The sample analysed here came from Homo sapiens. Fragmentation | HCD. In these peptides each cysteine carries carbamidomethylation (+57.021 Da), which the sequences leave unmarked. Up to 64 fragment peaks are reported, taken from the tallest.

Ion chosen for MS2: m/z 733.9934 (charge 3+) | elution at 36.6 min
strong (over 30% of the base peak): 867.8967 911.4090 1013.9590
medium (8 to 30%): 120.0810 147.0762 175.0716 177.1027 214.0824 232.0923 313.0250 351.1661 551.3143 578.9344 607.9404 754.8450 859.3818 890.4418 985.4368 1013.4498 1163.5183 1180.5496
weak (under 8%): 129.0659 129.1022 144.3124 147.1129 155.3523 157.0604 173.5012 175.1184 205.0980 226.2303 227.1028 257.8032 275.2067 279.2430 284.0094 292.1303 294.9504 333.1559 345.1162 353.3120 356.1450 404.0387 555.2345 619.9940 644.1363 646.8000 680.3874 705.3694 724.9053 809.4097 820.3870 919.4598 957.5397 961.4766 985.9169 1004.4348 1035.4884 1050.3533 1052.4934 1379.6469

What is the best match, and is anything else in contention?
SSGFSPEEAQQQDEEFEKK
Chance of being right: 0.99

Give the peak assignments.
- y14^2+, 867.8967
- y15^2+, 911.4090
- y17^2+ iso1, 1013.9590
- F immonium, 120.0810
- y17^2+, 1013.4498
- a2, 147.0762
- b2, 175.0716
- b3-H2O, 214.0824
- y12^2+, 754.8450
- y9-NH3, 1163.5183
- y9, 1180.5496
- y14-NH3^2+, 859.3818
- b3, 232.0923
- int GF-CO, 177.1027
- y4, 551.3143
- int PEE, 356.1450
- y2, 275.2067
- int SGF, 292.1303
- y1-H2O, 129.1022
- y6, 809.4097
- b2-H2O, 157.0604
- int PE, 227.1028
- y11, 1379.6469
- y8, 1052.4934
- y17-H2O^2+, 1004.4348
- int GF, 205.0980
- y1, 147.1129

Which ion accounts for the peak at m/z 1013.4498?
m/z 1013.4498 is due to y17^2+, that is, the last 17 residues (GFSPEEAQQQDEEFEKK), charge 2+.